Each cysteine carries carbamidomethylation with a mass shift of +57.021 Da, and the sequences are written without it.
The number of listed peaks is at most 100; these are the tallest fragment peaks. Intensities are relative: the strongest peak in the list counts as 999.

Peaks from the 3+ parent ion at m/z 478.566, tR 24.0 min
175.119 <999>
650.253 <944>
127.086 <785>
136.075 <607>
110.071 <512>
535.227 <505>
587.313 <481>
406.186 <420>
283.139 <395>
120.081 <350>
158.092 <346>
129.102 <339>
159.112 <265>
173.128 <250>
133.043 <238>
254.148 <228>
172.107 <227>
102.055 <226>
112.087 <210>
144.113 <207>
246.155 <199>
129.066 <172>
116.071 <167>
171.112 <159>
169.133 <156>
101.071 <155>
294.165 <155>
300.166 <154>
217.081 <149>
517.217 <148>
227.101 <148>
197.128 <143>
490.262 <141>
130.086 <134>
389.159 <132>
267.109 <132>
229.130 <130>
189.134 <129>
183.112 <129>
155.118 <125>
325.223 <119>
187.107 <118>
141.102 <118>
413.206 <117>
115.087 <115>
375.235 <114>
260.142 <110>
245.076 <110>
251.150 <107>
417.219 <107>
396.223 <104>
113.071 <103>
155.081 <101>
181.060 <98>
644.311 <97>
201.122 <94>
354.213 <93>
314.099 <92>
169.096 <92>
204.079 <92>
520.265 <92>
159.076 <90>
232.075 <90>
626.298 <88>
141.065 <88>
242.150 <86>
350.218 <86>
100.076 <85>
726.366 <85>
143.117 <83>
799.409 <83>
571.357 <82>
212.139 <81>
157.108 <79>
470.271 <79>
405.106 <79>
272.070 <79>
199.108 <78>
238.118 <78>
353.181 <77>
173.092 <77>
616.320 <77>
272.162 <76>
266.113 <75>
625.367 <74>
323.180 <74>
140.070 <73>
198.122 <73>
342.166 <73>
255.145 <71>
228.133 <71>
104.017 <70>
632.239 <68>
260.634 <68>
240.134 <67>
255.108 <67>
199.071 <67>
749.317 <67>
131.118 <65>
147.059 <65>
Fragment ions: {"175.119": "y1", "246.155": "y2", "406.186": "y3", "535.227": "y4", "650.253": "y5", "749.317": "y6", "172.107": "b1", "300.166": "b2", "470.271": "b4", "157.108": "y1-H2O", "158.092": "y1-NH3", "229.130": "y2-NH3", "389.159": "y3-NH3", "517.217": "y4-H2O", "632.239": "y5-H2O", "283.139": "b2-NH3", "396.223": "b3-NH3", "198.122": "b3-H2O^2", "144.113": "a1", "242.150": "int LGA", "405.106": "int DEC", "101.071": "Q immonium", "102.055": "E immonium", "112.087": "R-NH3 immonium", "133.043": "C(cam) immonium"}
Potential peptides: {"[Carbamyl]-KQLGAGSVDECAR": "low", "K[Carbamyl]QLGAGSVDECAR": "low"}
Too few site-determining ions to place the modification firmly.
Species: Vicugna pacos; Observed mass: 1432.676 Da

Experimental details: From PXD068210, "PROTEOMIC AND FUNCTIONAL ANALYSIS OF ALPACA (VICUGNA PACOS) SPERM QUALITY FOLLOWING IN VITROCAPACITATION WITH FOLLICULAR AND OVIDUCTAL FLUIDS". Sample from Vicugna pacos. Sample conditions: material: follicular fluid; time: preovulatory (7-9 mm follicles). Proteins were proteolysed with trypsin. Acquisition: HCD on Q Exactive.